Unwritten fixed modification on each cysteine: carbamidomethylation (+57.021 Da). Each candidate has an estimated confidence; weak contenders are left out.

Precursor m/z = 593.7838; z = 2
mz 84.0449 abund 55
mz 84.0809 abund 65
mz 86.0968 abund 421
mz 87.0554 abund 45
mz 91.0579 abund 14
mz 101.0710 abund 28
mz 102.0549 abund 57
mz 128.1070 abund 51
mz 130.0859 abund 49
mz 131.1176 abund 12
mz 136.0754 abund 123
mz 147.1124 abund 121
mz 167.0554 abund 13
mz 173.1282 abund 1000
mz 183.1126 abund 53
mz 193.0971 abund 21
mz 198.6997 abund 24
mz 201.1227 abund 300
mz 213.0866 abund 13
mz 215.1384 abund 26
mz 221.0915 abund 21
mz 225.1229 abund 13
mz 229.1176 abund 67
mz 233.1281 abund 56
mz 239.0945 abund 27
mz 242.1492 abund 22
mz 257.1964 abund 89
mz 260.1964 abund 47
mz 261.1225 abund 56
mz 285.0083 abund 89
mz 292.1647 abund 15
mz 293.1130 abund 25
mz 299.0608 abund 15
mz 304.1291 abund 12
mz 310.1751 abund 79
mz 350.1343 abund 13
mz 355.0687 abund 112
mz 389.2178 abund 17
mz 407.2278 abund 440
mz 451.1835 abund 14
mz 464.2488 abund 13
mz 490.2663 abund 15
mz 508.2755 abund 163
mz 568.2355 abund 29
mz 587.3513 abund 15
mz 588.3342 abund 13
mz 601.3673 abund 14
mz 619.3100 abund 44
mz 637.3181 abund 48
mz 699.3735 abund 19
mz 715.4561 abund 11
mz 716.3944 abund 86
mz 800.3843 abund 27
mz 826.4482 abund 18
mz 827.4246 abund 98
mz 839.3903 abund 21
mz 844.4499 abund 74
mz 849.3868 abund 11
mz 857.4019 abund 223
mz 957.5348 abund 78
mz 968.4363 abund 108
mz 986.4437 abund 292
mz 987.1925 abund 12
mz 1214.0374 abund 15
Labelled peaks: imm E-H2O at 84.0449, imm K-NH3 at 84.0809, imm L/I at 86.0968, imm E at 102.0549, y1-NH3 at 130.0859, imm Y at 136.0754, y1 at 147.1124, a2 at 173.1282, b2-H2O at 183.1126, internal GY-CO at 193.0971, b2 at 201.1227, internal GY at 221.0915, internal PY-CO at 233.1281, internal PY at 261.1225, y2-H2O at 292.1647, internal YE at 293.1130, y2 at 310.1751, internal EGY at 350.1343, y3-H2O at 389.2178, y3 at 407.2278, internal GYET at 451.1835, y4-H2O at 490.2663, y4 at 508.2755, y5-H2O at 619.3100, y5 at 637.3181, y6 at 800.3843, y7-H2O at 839.3903, y7 at 857.4019, y8-H2O at 968.4363, y8 at 986.4437
Sequence: SIEGYETPYK
Confidence in the match: 0.99
PTMs: none; Elemental formula: C54H79N11O19; Precursor mass error: -2.0 ppm; Explained intensity: 76%; Cleavages seen: 8 of 9; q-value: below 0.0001; Source protein: Isocitrate dehydrogenase [NAD] subunit, mitochondrial (A0A3Q0KUU4); Residues: 121-130; Protein's organism: Schistosoma mansoni; Stretches of unproven order: S1-I2

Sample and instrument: This sample is of Schistosoma mansoni origin. The sample: material: esophageal fragment of adult worm; time: adult, 45 days after mouse infection. Proteolysis: trypsin. What were the spectra measured on? Q Exactive HF.